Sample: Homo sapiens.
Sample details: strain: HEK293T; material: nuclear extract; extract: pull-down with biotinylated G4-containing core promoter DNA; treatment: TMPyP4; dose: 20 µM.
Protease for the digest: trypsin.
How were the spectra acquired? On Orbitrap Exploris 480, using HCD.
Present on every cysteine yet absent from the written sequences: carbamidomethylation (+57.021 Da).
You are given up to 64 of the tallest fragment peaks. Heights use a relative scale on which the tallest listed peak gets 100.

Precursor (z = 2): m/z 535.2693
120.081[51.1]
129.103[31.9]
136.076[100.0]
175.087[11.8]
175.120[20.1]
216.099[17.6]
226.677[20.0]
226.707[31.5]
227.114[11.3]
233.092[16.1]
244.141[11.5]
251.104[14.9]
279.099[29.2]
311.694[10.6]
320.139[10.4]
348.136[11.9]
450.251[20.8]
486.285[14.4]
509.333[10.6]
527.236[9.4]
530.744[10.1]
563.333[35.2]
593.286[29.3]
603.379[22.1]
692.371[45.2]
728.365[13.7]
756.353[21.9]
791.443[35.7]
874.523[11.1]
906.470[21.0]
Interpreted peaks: y1 +R = 175.120, y3 +FQ = 450.251, y4 +L = 563.333, y5 +E = 692.371, y6 +V = 791.443, y7 +D = 906.470, b2 +YD = 279.099, a2 = 251.104, imm. F = 120.081, imm. Y = 136.076
First choice: YDVELFQR
Reliability: 99%
Modified residues: none | Mass error: +0.0 ppm | Matched intensity: 53% | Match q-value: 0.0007 | Taxon: Homo sapiens | Termini: one end was not made by the enzyme